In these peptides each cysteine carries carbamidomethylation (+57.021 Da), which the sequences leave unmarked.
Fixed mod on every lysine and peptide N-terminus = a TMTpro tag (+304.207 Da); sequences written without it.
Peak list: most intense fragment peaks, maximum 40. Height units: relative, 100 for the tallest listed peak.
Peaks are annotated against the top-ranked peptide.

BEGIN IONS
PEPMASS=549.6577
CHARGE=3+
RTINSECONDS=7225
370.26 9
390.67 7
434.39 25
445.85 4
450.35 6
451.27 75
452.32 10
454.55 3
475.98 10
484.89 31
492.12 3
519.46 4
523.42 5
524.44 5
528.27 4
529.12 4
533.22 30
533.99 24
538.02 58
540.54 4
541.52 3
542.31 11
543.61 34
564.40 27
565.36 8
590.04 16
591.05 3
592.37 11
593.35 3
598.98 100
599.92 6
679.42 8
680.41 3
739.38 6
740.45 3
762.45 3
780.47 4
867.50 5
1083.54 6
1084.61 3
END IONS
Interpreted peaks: y(1) = 451.27 | y(2) = 564.40 | y(3) = 679.42 | y(4) = 780.47 | y(4)^2 = 390.67 | y(6)^2 = 528.27 | b(3) = 592.37 | b(4) = 739.38 | b(4)^2 = 370.26 | b(5) = 867.50 | b(5)^2 = 434.39 | b(6)^2 = 484.89 | b(7) = 1083.54 | b(7)^2 = 542.31 | b(8)^2 = 598.98 | y(4)-H2O = 762.45 | y(5)-H2O^2 = 445.85 | b(6)-H2O^2 = 475.98 | b(7)-H2O^2 = 533.22 | b(8)-H2O^2 = 590.04 | prec-H2O^3 = 543.61 | y(1) iso1 = 452.32 | y(2) iso1 = 565.36 | b(3) iso1 = 593.35 | y(3) iso1 = 680.41 | b(4) iso1 = 740.45 | b(7) iso1 = 1084.61
Top candidate: SSLFQTDLK
Conf.: high, 99%
Formula: C62[13C]14H125N13[15N]4O22 | Calculated monoisotopic mass: 1645.9536 Da | Matched intensity: 78% | Bond coverage: 6 of 8 | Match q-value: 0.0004 | Precursor neutral mass: 1645.951 Da

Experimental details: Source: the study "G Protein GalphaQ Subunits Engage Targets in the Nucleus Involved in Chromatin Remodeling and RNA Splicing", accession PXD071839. The sample originates from Homo sapiens. Recorded for this sample: strain: HEK293A; material: cells; extract: streptavidin pulldown of biotinylated proteins; multiplexed conditions: Galphaq(Q209L)-TurboID, Galphaq(wild type)-TurboID, TurboID-CaaX control. enzyme=trypsin. MS/MS on Orbitrap Fusion, fragmentation by CID. The fragment scans are low resolution (about ±0.5 m/z).